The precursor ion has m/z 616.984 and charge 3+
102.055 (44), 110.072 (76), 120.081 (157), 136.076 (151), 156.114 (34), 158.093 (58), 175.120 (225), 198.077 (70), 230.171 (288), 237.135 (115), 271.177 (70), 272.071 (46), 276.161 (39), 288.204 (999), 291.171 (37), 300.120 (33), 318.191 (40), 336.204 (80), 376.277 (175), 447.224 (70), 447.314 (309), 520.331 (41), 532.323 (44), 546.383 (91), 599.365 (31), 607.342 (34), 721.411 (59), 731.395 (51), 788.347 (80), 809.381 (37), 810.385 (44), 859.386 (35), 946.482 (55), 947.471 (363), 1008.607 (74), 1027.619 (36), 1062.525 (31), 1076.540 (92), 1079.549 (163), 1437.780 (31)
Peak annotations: 447.314 y2+, 230.171 whole tag, 376.277 y1+, 120.081 imm. F, 237.135 b2+, 546.383 y3+, 336.204 b3+, 110.072 imm. H, 102.055 imm. E, 318.191 b3-H2O+, 809.381 b7+
Candidates:
1. VHVTQEDFEM(ox)AVAK(tmt) (strong)
Monoisotopic mass: 1847.9290 Da; Bond coverage: 6 of 13; Protein's organism: Homo sapiens

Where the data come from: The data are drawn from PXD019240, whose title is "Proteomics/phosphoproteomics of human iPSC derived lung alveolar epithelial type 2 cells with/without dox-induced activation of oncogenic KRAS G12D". The sample was obtained from Homo sapiens. The protease here was trypsin. These spectra were measured on Q Exactive HF-X. Fragments with a clear isotope pattern were recalculated as singly charged ions.